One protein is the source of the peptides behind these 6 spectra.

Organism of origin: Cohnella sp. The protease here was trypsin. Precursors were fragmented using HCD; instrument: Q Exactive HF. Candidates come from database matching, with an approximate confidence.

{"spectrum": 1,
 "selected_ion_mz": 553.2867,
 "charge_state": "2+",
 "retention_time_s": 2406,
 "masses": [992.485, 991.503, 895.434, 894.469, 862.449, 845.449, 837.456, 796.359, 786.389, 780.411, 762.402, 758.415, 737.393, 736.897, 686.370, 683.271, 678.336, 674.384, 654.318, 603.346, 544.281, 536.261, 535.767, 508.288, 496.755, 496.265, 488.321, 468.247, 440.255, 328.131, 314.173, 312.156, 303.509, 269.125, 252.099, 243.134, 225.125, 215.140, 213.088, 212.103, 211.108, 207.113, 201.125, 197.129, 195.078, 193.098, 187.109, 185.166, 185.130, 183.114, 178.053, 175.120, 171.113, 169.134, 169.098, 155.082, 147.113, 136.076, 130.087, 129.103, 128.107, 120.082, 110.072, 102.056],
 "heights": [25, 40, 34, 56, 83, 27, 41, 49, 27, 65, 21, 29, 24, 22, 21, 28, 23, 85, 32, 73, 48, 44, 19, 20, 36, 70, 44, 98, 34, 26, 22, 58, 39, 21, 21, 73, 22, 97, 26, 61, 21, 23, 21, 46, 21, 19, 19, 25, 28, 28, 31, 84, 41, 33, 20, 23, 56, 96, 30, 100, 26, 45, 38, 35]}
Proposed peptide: NPGYADSLIR
Certainty: 99%
Ions assigned: Y immonium (136.076), y1 (175.120), b2-NH3 (195.078), b2 (212.103), b3-NH3 (252.099), b3 (269.125), y4 (488.321), y9(2+) (496.265), p-H2O(2+) (544.281), y5 (603.346), y6 (674.384), y7 (837.456), y8 (894.469)

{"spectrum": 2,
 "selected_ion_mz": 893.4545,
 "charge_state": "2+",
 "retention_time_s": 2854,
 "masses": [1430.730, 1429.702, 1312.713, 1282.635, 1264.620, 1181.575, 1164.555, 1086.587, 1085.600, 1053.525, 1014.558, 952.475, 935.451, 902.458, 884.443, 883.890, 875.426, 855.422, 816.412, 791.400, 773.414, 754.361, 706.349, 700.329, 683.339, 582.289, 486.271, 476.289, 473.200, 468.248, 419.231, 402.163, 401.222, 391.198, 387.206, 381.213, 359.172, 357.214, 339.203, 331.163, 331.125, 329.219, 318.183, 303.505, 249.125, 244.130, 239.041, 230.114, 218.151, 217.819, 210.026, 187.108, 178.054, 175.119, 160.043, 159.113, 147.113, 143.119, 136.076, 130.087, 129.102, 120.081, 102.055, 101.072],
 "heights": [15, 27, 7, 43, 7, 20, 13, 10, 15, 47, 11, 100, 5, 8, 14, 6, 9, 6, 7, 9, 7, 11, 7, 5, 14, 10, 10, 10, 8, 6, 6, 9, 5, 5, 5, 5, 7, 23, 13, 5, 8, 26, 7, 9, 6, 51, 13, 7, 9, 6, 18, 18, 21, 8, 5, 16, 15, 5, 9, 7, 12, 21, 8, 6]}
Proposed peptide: SVGLFTQTPTATNSYAK
Certainty: 99%
Ions assigned: Q immonium (101.072), F immonium (120.081), y1-H2O (129.102), y1-NH3 (130.087), Y immonium (136.076), y1 (147.113), a2 (159.113), b2 (187.108), y2 (218.151), internal-TQ (230.114), b3 (244.130), internal-FT (249.125), internal-GLF (318.183), a4 (329.219), internal-TQT (331.163), b4-H2O (339.203), b4 (357.214), y3 (381.213), internal-GLFT (419.231), y4 (468.248), b5-H2O (486.271), y5 (582.289), y6 (683.339), y13-H2O(2+) (706.349), y15-H2O(2+) (791.400), y8 (855.422), p-H2O(2+) (884.443), y9-NH3 (935.451), y9 (952.475), y10 (1053.525), y11-NH3 (1164.555), y11 (1181.575), y12-H2O (1264.620), y12 (1282.635), y13 (1429.702)

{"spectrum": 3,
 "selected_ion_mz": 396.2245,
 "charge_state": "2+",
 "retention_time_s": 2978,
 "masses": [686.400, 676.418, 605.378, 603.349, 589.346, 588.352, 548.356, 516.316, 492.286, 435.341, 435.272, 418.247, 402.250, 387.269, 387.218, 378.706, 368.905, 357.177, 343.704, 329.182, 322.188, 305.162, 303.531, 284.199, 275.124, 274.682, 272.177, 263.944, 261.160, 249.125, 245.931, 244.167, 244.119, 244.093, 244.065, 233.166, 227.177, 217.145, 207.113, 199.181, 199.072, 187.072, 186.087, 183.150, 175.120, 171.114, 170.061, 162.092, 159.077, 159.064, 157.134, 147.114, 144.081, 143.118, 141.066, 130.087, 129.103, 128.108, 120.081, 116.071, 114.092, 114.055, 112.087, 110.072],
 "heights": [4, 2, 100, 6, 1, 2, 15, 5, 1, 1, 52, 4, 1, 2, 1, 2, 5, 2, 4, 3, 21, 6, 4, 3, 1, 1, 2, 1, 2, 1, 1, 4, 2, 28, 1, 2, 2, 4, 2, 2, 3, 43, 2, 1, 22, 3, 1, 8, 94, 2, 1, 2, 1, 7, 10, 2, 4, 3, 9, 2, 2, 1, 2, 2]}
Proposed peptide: DAGLLFR
Certainty: 99%
Ions assigned: R-NH3 immonium (112.087), F immonium (120.081), internal-GL-CO (143.118), a2 (159.077), internal-GL (171.114), y1 (175.120), b2 (187.072), internal-LL-CO (199.181), internal-LL (227.177), internal-LF-CO (233.166), b3 (244.093), internal-LF (261.160), y4(2+) (274.682), internal-GLL (284.199), y2-NH3 (305.162), y2 (322.188), a4 (329.182), b4 (357.177), p-H2O(2+) (387.218), y3-NH3 (418.247), y3 (435.272), y4 (548.356), y5-NH3 (588.352), y5 (605.378), y6 (676.418)

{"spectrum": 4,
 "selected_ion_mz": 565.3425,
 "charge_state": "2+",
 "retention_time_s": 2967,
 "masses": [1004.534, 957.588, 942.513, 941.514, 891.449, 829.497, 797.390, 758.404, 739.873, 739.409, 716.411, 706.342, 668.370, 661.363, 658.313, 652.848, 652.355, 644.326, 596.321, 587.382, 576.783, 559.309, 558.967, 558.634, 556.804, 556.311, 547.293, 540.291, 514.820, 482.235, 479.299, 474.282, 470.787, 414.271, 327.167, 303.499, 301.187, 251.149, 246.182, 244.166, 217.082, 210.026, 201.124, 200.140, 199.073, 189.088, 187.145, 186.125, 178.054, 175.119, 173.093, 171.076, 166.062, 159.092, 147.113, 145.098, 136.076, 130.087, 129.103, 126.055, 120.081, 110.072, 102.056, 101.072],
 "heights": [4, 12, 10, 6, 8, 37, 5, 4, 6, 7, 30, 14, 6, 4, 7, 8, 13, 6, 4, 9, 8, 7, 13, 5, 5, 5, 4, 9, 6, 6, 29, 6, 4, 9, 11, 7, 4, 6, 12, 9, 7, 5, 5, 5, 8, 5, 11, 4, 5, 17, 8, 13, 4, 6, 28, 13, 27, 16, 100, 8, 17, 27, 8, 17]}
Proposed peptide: TAKLEIWLR
Certainty: 99%
Ions assigned: E immonium (102.056), a2 (145.098), W immonium (159.092), b2 (173.093), y1 (175.119), b3 (301.187), b4 (414.271), y7-NH3(2+) (470.787), y3 (474.282), y7(2+) (479.299), y8(2+) (514.820), y5 (716.411), y6 (829.497), y7 (957.588)

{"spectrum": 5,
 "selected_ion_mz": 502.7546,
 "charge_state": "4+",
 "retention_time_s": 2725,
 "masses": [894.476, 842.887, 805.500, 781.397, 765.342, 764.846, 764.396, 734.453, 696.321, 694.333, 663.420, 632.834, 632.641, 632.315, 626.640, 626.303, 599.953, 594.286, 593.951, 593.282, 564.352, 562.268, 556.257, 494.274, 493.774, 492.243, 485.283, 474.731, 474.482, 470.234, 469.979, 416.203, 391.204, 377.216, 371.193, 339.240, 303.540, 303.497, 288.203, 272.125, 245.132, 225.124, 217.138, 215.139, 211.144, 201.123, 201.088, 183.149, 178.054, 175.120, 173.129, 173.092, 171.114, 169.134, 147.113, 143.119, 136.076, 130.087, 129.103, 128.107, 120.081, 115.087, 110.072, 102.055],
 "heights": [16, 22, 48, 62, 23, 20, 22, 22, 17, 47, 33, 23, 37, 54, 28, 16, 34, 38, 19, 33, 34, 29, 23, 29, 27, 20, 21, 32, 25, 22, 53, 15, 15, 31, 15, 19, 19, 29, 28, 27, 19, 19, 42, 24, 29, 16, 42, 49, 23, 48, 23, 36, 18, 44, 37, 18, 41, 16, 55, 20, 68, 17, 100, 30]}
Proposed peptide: LPLGVHSYYFHTTDTTR
Certainty: 99%
Ions assigned: H immonium (110.072), F immonium (120.081), Y immonium (136.076), y1 (175.120), a2 (183.149), b2 (211.144), y3 (377.216), y7(2+) (416.203), y16(4+) (474.482), y16(4+) iso1 (474.731), y4 (492.243), y14(3+) (562.268), y5 (593.282), y15(3+) (599.953), y16(3+) (632.315), y6 (694.333), y11(2+) (696.321), y12(2+) (764.846), y12(2+) iso1 (765.342), y14(2+) (842.887)

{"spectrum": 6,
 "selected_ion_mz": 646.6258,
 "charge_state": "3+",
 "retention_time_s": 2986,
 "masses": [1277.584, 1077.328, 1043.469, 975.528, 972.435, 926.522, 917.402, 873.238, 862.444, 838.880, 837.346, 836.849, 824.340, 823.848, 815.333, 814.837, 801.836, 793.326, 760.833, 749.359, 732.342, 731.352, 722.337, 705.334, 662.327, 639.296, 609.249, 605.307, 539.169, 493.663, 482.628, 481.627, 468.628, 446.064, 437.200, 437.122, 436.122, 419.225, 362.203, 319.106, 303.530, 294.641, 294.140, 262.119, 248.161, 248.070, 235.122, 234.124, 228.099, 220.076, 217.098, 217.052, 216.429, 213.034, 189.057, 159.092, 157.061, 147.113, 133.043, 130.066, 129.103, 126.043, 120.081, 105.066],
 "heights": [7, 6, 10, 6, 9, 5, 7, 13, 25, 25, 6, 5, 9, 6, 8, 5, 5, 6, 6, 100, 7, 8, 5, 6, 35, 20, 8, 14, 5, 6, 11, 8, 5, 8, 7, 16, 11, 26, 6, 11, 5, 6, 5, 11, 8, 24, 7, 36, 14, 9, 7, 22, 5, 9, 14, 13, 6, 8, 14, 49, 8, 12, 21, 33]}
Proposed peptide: NFGVNEPHASYLGDMMR
Certainty: 99%
Ions assigned: F immonium (120.081), a2 (234.124), b2 (262.119), y3 (437.200), y5 (609.249), y11(2+) (639.296), y6 (722.337), y13(2+) (760.833), y15(2+) (838.880), y8 (972.435), y9 (1043.469), y11 (1277.584)

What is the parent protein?
Glycoside hydrolase family 9 protein (KB449_19600, A0ABT6TK39, Cohnella hashimotonis).

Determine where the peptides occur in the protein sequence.
NPGYADSLIR (123-132), TAKLEIWLR (173-181), NFGVNEPHASYLGDMMR (723-739), SVGLFTQTPTATNSYAK (1013-1029), LPLGVHSYYFHTTDTTR (1202-1218), DAGLLFR (1300-1306).

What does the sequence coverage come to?
Coverage by residue: 77 of 1406 (5%).